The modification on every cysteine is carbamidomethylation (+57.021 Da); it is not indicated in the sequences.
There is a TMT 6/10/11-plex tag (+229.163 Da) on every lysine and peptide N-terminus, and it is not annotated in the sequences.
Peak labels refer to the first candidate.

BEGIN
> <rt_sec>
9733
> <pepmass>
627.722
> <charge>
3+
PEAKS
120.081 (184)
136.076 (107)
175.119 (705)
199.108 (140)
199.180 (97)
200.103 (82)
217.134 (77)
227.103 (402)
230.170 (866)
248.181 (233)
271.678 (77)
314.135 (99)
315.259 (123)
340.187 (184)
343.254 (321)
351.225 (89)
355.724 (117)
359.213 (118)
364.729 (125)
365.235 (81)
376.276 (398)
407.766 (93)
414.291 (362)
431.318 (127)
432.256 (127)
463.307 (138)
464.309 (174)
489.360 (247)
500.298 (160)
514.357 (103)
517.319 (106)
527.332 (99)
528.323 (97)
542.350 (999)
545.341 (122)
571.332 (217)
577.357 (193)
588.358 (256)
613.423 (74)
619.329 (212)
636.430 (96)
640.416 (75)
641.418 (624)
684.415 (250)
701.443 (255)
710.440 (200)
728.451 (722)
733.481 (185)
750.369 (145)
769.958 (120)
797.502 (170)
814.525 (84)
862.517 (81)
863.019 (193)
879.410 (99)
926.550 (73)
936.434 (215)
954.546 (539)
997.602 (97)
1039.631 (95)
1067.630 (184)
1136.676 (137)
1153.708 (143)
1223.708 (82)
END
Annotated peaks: y1 175.119, y4 517.319, y5 588.358, y6 701.443, y6(2+) 351.225, y7 814.525, y7(2+) 407.766, y8(2+) 464.309, y10 1153.708, y10(2+) 577.357, y14(2+) 769.958, b1 343.254, b2 414.291, b3 542.350, b4 641.418, b5 728.451, b7 954.546, b8 1067.630, y4-17 500.298, y5-17 571.332, y6-17 684.415, y7-17 797.502, y9-17 1039.631, y10-17 1136.676, y11-17 1223.708, b5-18 710.440, a1 315.259, a3 514.357, a4 613.423, a7 926.550, internal PE-28 199.108, internal AQ 200.103, internal PE 227.103, internal SPE 314.135, internal PEL 340.187, tag ion 230.170
Best candidate: LAQVSPELLLASVRR
Reliability: secure
Monoisotopic mass: 1880.1410 Da
Backbone bonds with an ion: 11 of 14
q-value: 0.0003
Protein: Exportin-T (XPOT, O43592)
Protein's organism: Homo sapiens
Measured neutral mass: 1880.144 Da
Order not shown by the fragments: P6-E7, S12-R14

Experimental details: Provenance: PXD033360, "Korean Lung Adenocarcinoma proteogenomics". The sample was taken from Homo sapiens. The sample: material: lung tissue; clinical group: never-smoker lung adenocarcinoma without EGFR or ALK alteration; extract: tryptic peptides, high-pH reversed-phase fraction, global proteome; fraction: 22. Protein cleavage by trypsin. Data were collected with HCD fragmentation on Q Exactive.